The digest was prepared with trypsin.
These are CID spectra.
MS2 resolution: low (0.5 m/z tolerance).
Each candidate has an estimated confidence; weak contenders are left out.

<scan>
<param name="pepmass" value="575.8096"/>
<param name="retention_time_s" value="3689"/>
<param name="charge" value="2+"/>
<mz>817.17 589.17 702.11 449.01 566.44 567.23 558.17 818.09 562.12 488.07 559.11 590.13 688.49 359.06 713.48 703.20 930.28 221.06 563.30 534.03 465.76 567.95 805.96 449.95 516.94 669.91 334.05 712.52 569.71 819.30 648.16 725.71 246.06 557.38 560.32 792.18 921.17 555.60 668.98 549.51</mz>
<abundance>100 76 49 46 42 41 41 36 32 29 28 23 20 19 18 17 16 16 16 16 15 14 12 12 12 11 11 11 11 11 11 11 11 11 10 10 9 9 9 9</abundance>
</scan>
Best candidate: YGIDLTELAR
Reliability: very strong, 99%
Monoisotopic mass: 1149.6030 Da | Error: +1.4 ppm | Bond coverage: 7 of 9 | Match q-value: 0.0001 | Stretches of unproven order: Y1-G2, A9-R10
Identified fragments:
  817.17 y_7
  589.17 y_5
  702.11 y_6
  449.01 b_4
  566.44 precursor-H2O++
  818.09 y_7 iso1
  562.12 b_5
  488.07 y_4
  590.13 y_5 iso1
  359.06 y_3
  703.20 y_6 iso1
  930.28 y_8
  221.06 b_2
  563.30 b_5 iso1
  465.76 y_8++
  449.95 b_4 iso1
  334.05 b_3
  246.06 y_2
  792.18 b_7